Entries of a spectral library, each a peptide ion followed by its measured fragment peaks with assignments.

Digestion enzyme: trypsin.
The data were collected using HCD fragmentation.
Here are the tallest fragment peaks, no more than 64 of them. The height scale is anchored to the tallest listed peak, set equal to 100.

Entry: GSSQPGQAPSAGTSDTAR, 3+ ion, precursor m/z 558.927
155.082	11	internal PG
157.097	9	internal PS-CO
167.082	8	internal PS-H2O
169.097	6	internal AP
172.108	11	?
175.119	15	y1
181.061	5	?
185.092	13	internal PS
186.087	9	internal GQ
196.071	9	?
198.087	12	internal SQ-H2O
213.098	9	?
214.082	17	b3-H2O
216.098	31	internal SQ
227.742	100	?
231.109	15	?
238.119	10	internal APS-H2O
240.098	5	?
246.156	7	y2
249.119	9	?
255.145	6	?
256.130	6	internal APS
257.124	6	internal GQA
283.140	65	internal QPG
324.129	12	?
326.182	6	?
342.141	24	b4-H2O
345.164	10	y7-H2O++
347.204	38	y3
354.177	31	internal PGQA
360.151	26	b4
380.683	6	y8-H2O++
433.210	5	?
462.231	16	y4
465.211	5	?
472.724	15	y10-H2O++
481.730	50	y10++
499.235	8	?
508.244	9	y11-H2O++
517.249	43	y11++
531.252	6	y5-H2O
546.919	5	?
547.255	8	?
549.262	41	y5
552.924	25	prec-H2O+++
602.287	5	?
624.275	7	b7-H2O
640.804	6	?
642.284	23	b7
649.309	60	y14-H2O++
658.315	74	y14++
689.322	8	y7-H2O
695.307	5	b8-H2O
707.332	63	y7
713.321	19	b8
760.358	6	y8-H2O
778.369	31	y8
847.391	10	y9-H2O
865.399	41	y9
897.403	6	b10
944.442	21	y10-H2O
962.453	56	y10
1015.484	5	y11-H2O
1033.492	11	y11
How sure: 99%

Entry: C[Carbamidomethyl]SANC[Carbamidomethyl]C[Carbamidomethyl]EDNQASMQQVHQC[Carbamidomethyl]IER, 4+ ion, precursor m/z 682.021
175.119	10	y1
185.165	6	?
191.085	4	?
220.075	5	a2
227.730	18	?
227.746	100	?
230.059	5	b2-H2O
240.097	9	?
248.070	10	b2
260.106	5	internal MQ
275.081	4	internal NC[Carbamidomethyl]
286.100	5	?
301.096	6	b3-H2O
305.607	9	?
319.107	8	b3
323.099	5	?
405.106	5	internal C[Carbamidomethyl]ED
421.701	6	y6++
433.150	11	b4
532.918	5	?
538.919	4	y13+++
540.287	9	?
547.660	5	?
556.164	9	?
576.153	4	b5-NH3
576.931	5	y14+++
577.273	11	y4
590.286	7	y9-H2O++
590.782	8	y9-NH3++
593.179	7	b5
599.294	7	y9++
611.685	4	?
620.193	20	?
647.204	5	?
655.712	8	?
656.212	8	?
660.828	5	?
662.202	4	?
664.810	15	y10++
673.263	5	?
673.511	11	?
677.338	8	?
677.513	5	prec-H2O++++
677.763	14	prec-NH3++++
678.016	17	prec-NH3++++ iso1
678.266	19	prec-NH3++++ iso2
705.333	18	y5
708.328	51	y11++
743.846	50	y12++
753.209	5	b6
799.365	10	y13-NH3++
807.873	7	y13++
831.904	4	?
842.393	23	y6
856.383	5	y14-NH3++
865.400	6	?
882.249	5	b7
913.899	5	y15-NH3++
922.411	6	y15++
941.461	7	y7
997.283	6	b8
1069.519	10	y8
1197.588	4	y9
1198.579	4	?
How sure: 99%